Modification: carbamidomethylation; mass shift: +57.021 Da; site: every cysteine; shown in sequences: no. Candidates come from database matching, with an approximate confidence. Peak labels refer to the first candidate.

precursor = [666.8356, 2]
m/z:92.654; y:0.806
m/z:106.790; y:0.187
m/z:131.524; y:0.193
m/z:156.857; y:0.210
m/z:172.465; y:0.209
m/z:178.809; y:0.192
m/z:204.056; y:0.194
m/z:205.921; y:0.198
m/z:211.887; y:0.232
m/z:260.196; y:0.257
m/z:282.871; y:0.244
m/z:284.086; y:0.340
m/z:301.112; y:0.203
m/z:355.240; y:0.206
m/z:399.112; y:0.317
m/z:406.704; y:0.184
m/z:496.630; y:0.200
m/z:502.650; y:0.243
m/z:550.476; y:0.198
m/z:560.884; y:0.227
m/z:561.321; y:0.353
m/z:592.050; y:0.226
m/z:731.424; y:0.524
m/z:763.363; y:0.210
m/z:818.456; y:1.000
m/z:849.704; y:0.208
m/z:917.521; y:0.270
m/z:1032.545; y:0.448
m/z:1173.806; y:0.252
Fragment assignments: 260.20 -> y(2), 561.32 -> y(5), 731.42 -> y(7), 818.46 -> y(8), 917.52 -> y(9), 1032.55 -> y(10), 301.11 -> b(3), 284.09 -> b(3)-NH3, 399.11 -> b(4)-NH3
Best candidate: NGEDVSGLTAELK
ID confidence: 99%
Alternative assignments: none found
Mods: none | Share of listed intensity explained: 44% | Backbone bonds with an ion: 6 of 12 | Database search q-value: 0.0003 | Source protein: Glutathione S-transferase omega (GSTO1, A0A671WJM6) | Residues: 134-146 | Observed mass: 1331.657 Da

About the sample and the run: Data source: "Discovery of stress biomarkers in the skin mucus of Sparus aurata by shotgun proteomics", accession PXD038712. The origin of the sample is Sparus aurata. Skin mucus diluted, solubilised with DTT/EDTA buffer, cleaned up with a 2D clean-up kit, SP3 preparation, trypsin/LysC digestion; nanoLC C18 (50 cm) on Q Exactive, positive DDA top-10 HCD. Sample details: material: skin mucus; treatment: hypoxia. The sample was digested using trypsin. Instrument | Q Exactive.